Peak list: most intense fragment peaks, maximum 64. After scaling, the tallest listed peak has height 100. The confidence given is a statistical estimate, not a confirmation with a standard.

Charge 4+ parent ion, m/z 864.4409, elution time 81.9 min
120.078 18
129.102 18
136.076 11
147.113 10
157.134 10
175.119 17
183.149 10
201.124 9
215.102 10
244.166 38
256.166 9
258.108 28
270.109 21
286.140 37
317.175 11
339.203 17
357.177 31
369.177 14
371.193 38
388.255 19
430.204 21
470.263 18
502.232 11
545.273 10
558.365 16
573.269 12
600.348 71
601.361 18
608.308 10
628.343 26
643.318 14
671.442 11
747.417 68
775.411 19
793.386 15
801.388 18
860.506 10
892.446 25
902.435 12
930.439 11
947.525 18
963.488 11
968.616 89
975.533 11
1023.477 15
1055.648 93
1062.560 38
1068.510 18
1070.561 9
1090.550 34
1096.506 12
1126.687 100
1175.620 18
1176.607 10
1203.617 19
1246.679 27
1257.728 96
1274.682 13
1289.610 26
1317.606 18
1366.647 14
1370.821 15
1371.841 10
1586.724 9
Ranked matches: unidentified
Neutral mass: 3453.734 Da

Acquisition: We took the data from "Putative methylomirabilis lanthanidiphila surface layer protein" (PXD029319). Sample species: Candidatus Methylomirabilis lanthanidiphila. Recorded for this sample: material: enriched S-layer patches from bioreactor enrichment culture; medium: nitrite mineral medium with methane; extract: S-layer enrichment (SDS boiling, ultracentrifugation). Protease used: trypsin. The spectra were recorded on Q Exactive.